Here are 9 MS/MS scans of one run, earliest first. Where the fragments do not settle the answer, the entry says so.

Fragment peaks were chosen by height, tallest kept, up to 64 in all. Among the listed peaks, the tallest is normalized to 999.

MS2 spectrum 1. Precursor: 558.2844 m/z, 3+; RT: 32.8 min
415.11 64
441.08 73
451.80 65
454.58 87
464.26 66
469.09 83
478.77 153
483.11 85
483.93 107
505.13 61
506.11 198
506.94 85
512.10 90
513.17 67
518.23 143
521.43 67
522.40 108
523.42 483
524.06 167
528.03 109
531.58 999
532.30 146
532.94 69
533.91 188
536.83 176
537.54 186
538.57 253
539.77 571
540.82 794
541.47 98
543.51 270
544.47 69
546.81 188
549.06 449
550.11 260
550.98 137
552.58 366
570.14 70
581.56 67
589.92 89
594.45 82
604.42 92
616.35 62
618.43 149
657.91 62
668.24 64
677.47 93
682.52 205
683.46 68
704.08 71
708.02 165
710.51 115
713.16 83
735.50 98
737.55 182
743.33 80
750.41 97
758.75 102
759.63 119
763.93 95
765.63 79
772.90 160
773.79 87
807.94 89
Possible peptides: {"RPPLC(cam)FH(cam)NGVQYK": "medium", "(cam)-RPPLC(cam)FHNGVQYK": "very low"}
Labelled peaks (best match): y6 = 708.02; y12++ = 758.75; b7++ = 483.11; b8++ = 539.77

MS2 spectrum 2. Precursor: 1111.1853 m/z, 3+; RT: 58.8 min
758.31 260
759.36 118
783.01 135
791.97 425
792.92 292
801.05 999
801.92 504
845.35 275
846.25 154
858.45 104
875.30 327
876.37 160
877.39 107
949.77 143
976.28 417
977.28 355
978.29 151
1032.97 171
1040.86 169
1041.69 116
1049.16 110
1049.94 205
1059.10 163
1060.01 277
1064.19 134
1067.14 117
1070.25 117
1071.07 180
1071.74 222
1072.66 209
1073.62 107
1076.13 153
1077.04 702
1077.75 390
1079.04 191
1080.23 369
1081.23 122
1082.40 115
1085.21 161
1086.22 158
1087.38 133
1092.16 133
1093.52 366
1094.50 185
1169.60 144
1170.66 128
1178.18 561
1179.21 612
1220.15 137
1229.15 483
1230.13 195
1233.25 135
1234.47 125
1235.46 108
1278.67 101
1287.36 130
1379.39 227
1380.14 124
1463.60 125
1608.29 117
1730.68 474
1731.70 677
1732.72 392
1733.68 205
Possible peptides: {"KSSVDIQSPEGGDN(deam)SVPLSSIEQTPNEESSNV": "low", "KSSVDIQ(deam)SPEGGDNSVPLSSIEQTPNEESSNV": "very low", "KSSVDIQSPEGGDNSVPLSSIEQ(deam)TPNEESSNV": "very low", "KSSVDIQSPEGGDNSVPLSSIEQTPN(deam)EESSNV": "very low"}
Labelled peaks (best match): y8 = 875.30; y9 = 976.28; y16 = 1730.68; b7 = 758.31; b8 = 845.35; b16++ = 801.05; b19++ = 949.77; b21++ = 1049.94; b24++ = 1229.15; b28++ = 1463.60; b23-H2O++ = 1169.60; b24-H2O++ = 1220.15; b7 M+1 = 759.36; b8 M+1 = 846.25; y8 M+1 = 876.37

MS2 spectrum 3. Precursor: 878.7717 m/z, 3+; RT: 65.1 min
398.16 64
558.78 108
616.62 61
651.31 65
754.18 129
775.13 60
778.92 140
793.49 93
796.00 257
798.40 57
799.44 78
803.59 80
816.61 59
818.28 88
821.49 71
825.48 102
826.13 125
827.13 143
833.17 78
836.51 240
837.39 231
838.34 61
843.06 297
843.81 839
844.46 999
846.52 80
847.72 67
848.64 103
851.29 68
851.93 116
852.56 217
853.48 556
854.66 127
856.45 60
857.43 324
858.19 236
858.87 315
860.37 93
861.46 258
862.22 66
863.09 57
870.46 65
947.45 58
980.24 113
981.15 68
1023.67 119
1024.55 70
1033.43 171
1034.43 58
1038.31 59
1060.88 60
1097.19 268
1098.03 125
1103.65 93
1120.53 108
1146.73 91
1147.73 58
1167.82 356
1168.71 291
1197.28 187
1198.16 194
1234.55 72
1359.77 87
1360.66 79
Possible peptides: {"WIGAMEDQLRSDDLGKDLTTVNR as its M+1 isotope": "low"}
Labelled peaks: y7 = 818.28; y10++ = 558.78; y11++ = 616.62; y15++ = 851.93; y18++ = 1038.31; y19++ = 1103.65; y21++ = 1167.82; y21+++ = 778.92; b15++ = 844.46; y15-H2O++ = 843.06

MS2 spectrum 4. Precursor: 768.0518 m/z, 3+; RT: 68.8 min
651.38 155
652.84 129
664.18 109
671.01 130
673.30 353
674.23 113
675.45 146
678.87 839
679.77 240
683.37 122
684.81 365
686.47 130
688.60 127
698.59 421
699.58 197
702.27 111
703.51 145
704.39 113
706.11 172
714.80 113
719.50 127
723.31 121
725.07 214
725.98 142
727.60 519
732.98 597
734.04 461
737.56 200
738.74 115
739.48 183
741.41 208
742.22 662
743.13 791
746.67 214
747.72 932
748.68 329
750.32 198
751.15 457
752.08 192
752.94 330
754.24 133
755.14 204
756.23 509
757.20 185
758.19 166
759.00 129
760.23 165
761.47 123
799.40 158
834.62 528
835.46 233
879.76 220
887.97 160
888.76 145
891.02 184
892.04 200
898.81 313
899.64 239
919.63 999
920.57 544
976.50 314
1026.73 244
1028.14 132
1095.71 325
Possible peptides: {"YSTIGLAQQWD(cam)QLHQLGMR": "very low", "YSTIGLAQQWDQLH(cam)QLGMR": "very low"}
Labelled peaks (best match): y6 = 741.41; y10++ = 671.01; y14++ = 891.02; y15++ = 919.63; y17++ = 1026.73; y17+++ = 684.81; b12++ = 725.07; y13++ or b8 = 834.62

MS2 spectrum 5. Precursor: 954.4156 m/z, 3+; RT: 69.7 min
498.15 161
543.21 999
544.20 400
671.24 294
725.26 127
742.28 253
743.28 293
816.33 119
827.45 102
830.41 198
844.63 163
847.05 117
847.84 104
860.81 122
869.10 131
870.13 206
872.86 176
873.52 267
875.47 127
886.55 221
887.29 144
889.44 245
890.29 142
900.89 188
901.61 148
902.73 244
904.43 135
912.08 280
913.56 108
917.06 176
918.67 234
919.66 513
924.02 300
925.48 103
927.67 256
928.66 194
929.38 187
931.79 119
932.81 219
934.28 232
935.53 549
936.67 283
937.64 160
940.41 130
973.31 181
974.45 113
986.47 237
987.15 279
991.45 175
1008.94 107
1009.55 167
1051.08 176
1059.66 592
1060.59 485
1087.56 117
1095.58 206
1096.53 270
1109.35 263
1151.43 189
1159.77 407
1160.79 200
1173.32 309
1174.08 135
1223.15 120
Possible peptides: {"DSLTVQVTFDC(cam)DC(cam)AC(cam)QAFAQPSSPR as its M+1 isotope": "fairly high"}
Bonds covered: 9 of 24
Labelled peaks: y5 = 543.21; y6 = 671.24; y7 = 742.28; y8 = 889.44; y16++ = 935.53; y17++ = 1008.94; y19++ = 1109.35; y20++ = 1173.32; b7 = 743.28; b9 = 991.45; b17++ = 986.47; b19++ = 1095.58; b20++ = 1159.77; b5-H2O = 498.15; a8 = 816.33; b7-H2O or y7-NH3 = 725.26; y18++ or b18++ = 1059.66; y5 M+1 = 544.20; y8 M+1 = 890.29

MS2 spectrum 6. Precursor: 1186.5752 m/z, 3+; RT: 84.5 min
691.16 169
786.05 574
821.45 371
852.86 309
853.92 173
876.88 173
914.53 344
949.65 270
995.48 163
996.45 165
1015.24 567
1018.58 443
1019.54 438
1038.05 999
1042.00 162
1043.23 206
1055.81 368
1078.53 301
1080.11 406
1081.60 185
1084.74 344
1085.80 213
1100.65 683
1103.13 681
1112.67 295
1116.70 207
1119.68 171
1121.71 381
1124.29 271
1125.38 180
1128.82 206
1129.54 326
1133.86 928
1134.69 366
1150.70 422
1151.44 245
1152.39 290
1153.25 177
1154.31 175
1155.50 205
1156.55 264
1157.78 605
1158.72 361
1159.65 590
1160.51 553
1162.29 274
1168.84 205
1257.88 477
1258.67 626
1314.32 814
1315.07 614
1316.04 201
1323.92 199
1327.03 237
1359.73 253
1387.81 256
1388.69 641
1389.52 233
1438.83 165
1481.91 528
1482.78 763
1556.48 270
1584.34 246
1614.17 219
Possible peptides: {"FGQDFSTFLEAGVEMAGQ(deam)APSQEDRAQ(deam)VVSILK": "medium", "FGQ(deam)DFSTFLEAGVEMAGQAPSQEDRAQ(deam)VVSILK": "very low"}
Labelled peaks (best match): y11 = 1258.67; y14++ = 786.05; y17++ = 914.53; y20++ = 1080.11; y24++ = 1257.88; y25++ = 1315.07; y26++ = 1388.69; y27++ = 1438.83; b20++ = 1043.23; b22++ = 1150.70; b10-NH3 = 1155.50; b30-H2O++ = 1584.34; y25+++ or y16-H2O++ = 876.88; y10-NH3 or y31-H2O+++ = 1112.67; y10 or y21++ = 1129.54

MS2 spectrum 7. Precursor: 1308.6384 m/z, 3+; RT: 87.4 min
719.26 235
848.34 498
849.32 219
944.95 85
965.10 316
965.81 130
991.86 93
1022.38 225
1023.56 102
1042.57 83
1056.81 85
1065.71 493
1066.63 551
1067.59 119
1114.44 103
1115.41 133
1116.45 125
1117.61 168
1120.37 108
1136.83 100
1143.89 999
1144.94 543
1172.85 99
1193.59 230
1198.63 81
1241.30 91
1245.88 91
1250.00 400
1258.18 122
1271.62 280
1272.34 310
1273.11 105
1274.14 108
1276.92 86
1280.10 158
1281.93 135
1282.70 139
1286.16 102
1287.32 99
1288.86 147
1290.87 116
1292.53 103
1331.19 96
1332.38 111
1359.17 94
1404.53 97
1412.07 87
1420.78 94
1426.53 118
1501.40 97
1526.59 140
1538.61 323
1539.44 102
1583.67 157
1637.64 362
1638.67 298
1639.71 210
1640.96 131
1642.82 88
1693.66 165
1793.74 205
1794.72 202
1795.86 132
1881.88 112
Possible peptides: {"ALC(cam)GFTEAAAQAAYLVGVSDPN(deam)SQAGQQGLVEPTQFAR": "very low", "ALC(cam)GFTEAAAQAAYLVGVSDPNSQ(deam)AGQQGLVEPTQFAR": "very low", "ALC(cam)GFTEAAAQAAYLVGVSDPNSQAGQ(deam)QGLVEPTQFAR": "very low"}
Labelled peaks (best match): y6 = 719.26; y7 = 848.34; y10 = 1117.61; y18++ = 965.10; y19++ = 1022.38; y20++ = 1065.71; y21++ = 1115.41; y22++ = 1143.89; y23++ = 1193.59; y24++ = 1250.00; b11 = 1120.37; b16 = 1637.64; b18 = 1793.74; b28++ = 1404.53; b27-H2O++ = 1331.19; b33-H2O++ = 1642.82; b15 or b31++ = 1538.61; y7 M+1 = 849.32; b16 M+1 = 1638.67; b18 M+1 = 1794.72

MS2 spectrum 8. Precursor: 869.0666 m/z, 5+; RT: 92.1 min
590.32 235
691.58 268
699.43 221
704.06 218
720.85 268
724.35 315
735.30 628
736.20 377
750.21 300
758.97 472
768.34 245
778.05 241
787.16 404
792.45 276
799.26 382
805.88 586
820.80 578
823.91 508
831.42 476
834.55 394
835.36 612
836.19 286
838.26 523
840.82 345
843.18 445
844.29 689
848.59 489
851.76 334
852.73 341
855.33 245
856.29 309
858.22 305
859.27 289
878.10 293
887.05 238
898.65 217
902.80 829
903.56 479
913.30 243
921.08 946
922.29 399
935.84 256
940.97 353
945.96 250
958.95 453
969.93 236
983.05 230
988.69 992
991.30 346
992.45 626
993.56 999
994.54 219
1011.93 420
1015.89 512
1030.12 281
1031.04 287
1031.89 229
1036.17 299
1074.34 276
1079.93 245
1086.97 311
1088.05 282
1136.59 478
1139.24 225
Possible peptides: unknown

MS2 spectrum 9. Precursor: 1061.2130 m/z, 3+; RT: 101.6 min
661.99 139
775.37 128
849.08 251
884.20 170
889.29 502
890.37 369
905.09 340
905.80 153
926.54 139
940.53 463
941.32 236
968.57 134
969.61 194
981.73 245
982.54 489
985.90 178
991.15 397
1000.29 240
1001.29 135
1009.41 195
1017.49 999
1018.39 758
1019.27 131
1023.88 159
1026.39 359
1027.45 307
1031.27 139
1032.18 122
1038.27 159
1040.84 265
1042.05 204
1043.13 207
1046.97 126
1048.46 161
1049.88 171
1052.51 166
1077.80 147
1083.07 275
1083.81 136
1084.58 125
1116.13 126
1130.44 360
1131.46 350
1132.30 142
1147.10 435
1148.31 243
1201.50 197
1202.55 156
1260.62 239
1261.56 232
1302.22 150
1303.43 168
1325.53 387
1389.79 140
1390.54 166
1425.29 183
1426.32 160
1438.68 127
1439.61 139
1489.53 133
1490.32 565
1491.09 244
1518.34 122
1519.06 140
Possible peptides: {"IQLLEEELDRAQEQLATALQNLEEAE(cam)K": "low", "IQLLEEELDRAQEQLATALQNLEE(cam)AEK": "very low", "IQLLEEELDRAQEQLATALQNLE(cam)EAEK": "very low"}
Labelled peaks (best match): y5 = 661.99; y6 = 775.37; y7 = 889.29; y8 = 1017.49; y9 = 1130.44; y10 = 1201.50; y18++ = 1049.88; b8 = 968.57; b12 = 1438.68; b15++ = 905.09; b16++ = 940.53; b17++ = 991.15; b18++ = 1026.39; b19++ = 1083.07; b20++ = 1147.10; b22++ = 1260.62; b23++ = 1325.53; b24++ = 1389.79; b25++ = 1425.29; b26++ = 1518.34; y7 M+1 = 890.37; y8 M+1 = 1018.39; y10 M+1 = 1202.55; b12 M+1 = 1439.61

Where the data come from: The proteins were cleaved with trypsin. For these spectra the fragmentation method was CID. Fragment m/z values are accurate only to about 0.5.